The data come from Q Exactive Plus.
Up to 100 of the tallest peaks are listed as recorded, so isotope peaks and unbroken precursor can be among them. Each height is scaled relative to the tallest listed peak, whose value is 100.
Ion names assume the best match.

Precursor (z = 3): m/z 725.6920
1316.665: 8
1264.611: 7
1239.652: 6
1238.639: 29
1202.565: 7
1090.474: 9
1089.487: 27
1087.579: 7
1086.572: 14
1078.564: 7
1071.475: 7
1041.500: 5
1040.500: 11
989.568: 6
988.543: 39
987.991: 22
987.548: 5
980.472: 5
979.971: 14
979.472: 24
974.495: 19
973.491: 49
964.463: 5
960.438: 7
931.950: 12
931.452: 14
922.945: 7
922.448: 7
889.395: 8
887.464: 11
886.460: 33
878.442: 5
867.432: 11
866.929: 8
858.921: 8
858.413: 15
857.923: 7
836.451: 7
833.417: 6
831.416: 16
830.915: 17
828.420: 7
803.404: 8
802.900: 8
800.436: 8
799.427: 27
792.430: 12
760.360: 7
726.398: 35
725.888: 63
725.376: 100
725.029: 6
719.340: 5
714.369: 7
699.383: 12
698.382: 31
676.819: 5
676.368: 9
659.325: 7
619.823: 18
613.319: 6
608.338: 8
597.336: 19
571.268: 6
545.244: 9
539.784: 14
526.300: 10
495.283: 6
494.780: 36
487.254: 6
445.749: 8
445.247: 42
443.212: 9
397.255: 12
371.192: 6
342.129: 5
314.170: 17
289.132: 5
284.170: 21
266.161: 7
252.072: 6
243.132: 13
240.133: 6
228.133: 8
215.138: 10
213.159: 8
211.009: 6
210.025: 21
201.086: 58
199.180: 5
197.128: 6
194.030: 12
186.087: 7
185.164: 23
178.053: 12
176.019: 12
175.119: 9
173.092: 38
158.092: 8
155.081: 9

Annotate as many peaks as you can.
173.092 -> a2; 201.086 -> b2; 215.138 -> int. EL-CO; 243.132 -> int. EL; 266.161 -> y2-H2O; 284.170 -> y2; 289.132 -> int. C[Carbamidomethyl]K; 314.170 -> b3; 371.192 -> int. LEQ; 397.255 -> y3; 443.212 -> b4; 487.254 -> y9++; 526.300 -> y4; 545.244 -> b9++; 571.268 -> b5; 597.336 -> y5; 698.382 -> y6; 699.383 -> y6 isotope; 714.369 -> y13-NH3++; 799.427 -> y7; 800.436 -> y7 isotope; 802.900 -> y14++; 803.404 -> y14++ isotope; 857.923 -> y15-H2O++; 858.413 -> y15-NH3++; 858.921 -> y15-NH3++ isotope; 866.929 -> y15++; 867.432 -> y15++ isotope; 886.460 -> y8; 887.464 -> y8 isotope; 922.448 -> y16-H2O++; 922.945 -> y16-H2O++ isotope; 931.452 -> y16++; 931.950 -> y16++ isotope; 960.438 -> b8; 973.491 -> y9; 974.495 -> y9 isotope; 979.472 -> y17-NH3++; 979.971 -> y17-NH3++ isotope; 980.472 -> y17-NH3++ 2nd isotope; 987.991 -> y17++; 1071.475 -> b9-H2O; 1086.572 -> y10; 1087.579 -> y10 isotope; 1089.487 -> b9; 1090.474 -> b9 isotope; 1202.565 -> b10; 1316.665 -> y12

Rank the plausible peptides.
AELEQC[Carbamidomethyl]KTELSSTTAELHK [high, 99%]

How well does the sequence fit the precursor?
Calculated m/z 725.6914 implies an error of +0.8 ppm.

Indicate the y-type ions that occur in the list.
y2, y3, y4, y5, y6, y7, y8, y9, y10, y12, y14, y15, y16 and y17.